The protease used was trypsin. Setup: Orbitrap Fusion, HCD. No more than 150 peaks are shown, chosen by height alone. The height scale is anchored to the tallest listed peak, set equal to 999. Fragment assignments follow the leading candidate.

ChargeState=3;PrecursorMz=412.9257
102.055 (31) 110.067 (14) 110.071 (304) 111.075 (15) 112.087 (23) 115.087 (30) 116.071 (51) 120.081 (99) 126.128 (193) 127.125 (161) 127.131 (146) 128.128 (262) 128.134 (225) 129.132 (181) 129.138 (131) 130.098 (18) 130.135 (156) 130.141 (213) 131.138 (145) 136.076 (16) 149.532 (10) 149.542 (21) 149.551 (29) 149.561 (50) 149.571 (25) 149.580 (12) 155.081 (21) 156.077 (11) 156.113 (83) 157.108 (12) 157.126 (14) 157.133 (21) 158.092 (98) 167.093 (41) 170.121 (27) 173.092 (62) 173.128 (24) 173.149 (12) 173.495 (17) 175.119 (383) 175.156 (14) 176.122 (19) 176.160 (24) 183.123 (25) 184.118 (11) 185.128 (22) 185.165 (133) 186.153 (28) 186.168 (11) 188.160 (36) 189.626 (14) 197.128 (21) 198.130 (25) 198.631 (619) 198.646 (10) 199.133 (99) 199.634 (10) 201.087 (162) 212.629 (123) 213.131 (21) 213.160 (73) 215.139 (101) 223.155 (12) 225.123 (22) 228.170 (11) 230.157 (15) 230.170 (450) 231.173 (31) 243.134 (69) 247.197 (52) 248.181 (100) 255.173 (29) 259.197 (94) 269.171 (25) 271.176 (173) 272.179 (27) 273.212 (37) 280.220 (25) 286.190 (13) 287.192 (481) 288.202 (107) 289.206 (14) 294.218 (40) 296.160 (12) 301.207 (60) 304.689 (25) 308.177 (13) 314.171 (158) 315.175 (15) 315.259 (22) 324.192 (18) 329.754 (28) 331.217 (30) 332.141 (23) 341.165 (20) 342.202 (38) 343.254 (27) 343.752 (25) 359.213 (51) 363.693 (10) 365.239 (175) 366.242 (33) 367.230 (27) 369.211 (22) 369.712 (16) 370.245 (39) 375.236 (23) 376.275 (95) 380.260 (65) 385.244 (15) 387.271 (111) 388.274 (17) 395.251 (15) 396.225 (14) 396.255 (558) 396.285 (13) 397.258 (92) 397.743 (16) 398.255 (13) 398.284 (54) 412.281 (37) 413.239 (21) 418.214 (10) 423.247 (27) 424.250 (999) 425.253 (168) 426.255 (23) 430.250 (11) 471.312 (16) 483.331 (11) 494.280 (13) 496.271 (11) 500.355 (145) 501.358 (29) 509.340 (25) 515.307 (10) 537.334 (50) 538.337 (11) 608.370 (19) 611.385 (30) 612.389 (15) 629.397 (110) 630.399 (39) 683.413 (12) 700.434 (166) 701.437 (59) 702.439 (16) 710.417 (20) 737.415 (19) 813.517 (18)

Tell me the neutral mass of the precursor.
(m/z − 1.00728) × 3 = 1235.755 Da.

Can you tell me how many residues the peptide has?
A total of 9 residues.

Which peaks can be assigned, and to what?
175.12,y1 +R
288.20,y2 +L
387.27,y3 +V
500.36,y4 +L
629.40,y5 +E
700.43,y6 +A
813.52,y7 +I
287.19,b1 +[TMT6plex]-G
424.25,b2 +H
212.63,b2^2+
537.33,b3 +I
269.17,b3^2+
608.37,b4 +A
304.69,b4^2+
737.42,b5 +E
369.21,b5^2+
157.11,y1-18
158.09,y1-17
271.18,y2-17
370.25,y3-17
483.33,y4-17
611.39,y5-18
683.41,y6-17
398.26,y7-18^2+
259.20,a1
396.26,a2
509.34,a3
157.13,internal IA-28
173.09,internal AE-28
185.13,internal IA
185.17,internal LV-28
201.09,internal AE
213.16,internal LV
215.14,internal EL-28
225.12,internal EL-18
243.13,internal EL
296.16,internal IAE-18
314.17,internal IAE
324.19,internal ELV-18
342.20,internal ELV
413.24,internal AELV
102.06,immonium E
110.07,immonium H
112.09,immonium R-17
230.17,cleaved tag
126.13,tag reporter
127.13,tag reporter
127.13,tag reporter
128.13,tag reporter
128.13,tag reporter
129.13,tag reporter
129.14,tag reporter
130.14,tag reporter
130.14,tag reporter
131.14,tag reporter
111.08,immonium H isotope
176.12,y1 isotope
186.17,internal LV-28 isotope
213.13,b2^2+ isotope
231.17,cleaved tag isotope
272.18,y2-17 isotope
289.21,y2 isotope
315.18,internal IAE isotope
369.71,b5^2+ isotope
388.27,y3 isotope
397.26,a2 isotope
425.25,b2 isotope
426.26,b2 2nd isotope
501.36,y4 isotope
538.34,b3 isotope
612.39,y5-18 isotope
630.40,y5 isotope
701.44,y6 isotope
702.44,y6 2nd isotope

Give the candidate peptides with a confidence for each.
[TMT6plex]-GHIAELVLR - 99%

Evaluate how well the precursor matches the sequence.
Since the calculated m/z is 412.9257, the error works out to 0.0 ppm.